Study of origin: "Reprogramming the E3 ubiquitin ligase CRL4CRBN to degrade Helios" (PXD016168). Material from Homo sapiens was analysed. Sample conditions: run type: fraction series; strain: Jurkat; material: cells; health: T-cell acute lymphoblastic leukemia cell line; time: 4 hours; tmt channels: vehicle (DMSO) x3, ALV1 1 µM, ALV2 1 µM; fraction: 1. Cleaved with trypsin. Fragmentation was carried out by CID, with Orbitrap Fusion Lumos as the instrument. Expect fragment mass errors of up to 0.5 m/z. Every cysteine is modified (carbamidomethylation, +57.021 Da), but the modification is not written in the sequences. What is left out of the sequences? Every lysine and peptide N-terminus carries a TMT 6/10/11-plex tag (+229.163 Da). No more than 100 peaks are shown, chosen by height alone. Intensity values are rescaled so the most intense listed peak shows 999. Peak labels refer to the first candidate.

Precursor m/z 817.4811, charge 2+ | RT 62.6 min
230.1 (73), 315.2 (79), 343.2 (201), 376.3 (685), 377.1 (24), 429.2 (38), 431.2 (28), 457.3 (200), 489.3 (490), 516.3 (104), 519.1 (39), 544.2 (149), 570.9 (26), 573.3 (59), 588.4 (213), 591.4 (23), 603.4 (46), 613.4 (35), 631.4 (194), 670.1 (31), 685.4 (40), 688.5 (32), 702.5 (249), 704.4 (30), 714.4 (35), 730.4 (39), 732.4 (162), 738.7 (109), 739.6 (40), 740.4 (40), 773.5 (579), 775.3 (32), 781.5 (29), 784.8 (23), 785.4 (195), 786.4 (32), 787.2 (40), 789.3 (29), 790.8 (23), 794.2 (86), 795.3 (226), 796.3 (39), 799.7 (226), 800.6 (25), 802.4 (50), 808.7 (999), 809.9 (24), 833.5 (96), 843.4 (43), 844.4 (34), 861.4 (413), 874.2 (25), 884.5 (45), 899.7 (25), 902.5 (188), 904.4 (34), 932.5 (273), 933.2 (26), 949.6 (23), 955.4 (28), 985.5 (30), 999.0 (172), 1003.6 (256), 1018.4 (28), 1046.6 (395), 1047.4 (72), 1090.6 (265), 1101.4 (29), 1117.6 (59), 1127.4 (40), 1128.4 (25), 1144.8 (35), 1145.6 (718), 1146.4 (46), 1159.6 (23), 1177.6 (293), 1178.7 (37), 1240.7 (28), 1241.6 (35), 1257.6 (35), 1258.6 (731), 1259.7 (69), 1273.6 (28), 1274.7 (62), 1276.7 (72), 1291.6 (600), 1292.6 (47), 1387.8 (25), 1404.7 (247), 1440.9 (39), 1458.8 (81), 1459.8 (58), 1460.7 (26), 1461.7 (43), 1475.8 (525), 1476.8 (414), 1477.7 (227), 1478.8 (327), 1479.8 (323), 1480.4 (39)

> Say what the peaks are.
a1 at 315.2; b1 at 343.2; y1 at 376.3; y1 iso1 at 377.1; a2 at 429.2; b2 at 457.3; y2 at 489.3; a3 at 516.3; b3 at 544.2; y3 at 588.4; a4 at 603.4; b4-H2O at 613.4; b4 at 631.4; y4-NH3 at 685.4; y4 at 702.5; a5 at 704.4; b5-H2O at 714.4; b5 at 732.4; y5 at 773.5; parent-H2O++ at 808.7; a6 at 833.5; b6-H2O at 843.4; b6 at 861.4; y6-H2O at 884.5; y6 at 902.5; a7 at 904.4; b7 at 932.5; y7-H2O at 985.5; y7 at 1003.6; b8 at 1046.6; b8 iso1 at 1047.4; y8 at 1090.6; a9 at 1117.6; b9 at 1145.6; b9 iso1 at 1146.4; y9-H2O at 1159.6; y9 at 1177.6; y9 iso1 at 1178.7; b10-H2O at 1240.7; b10-NH3 at 1241.6; b10 at 1258.6; b10 iso1 at 1259.7; y10-NH3 at 1274.7; y10 at 1291.6; y10 iso1 at 1292.6

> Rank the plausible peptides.
LNSSTEANVIK (99%)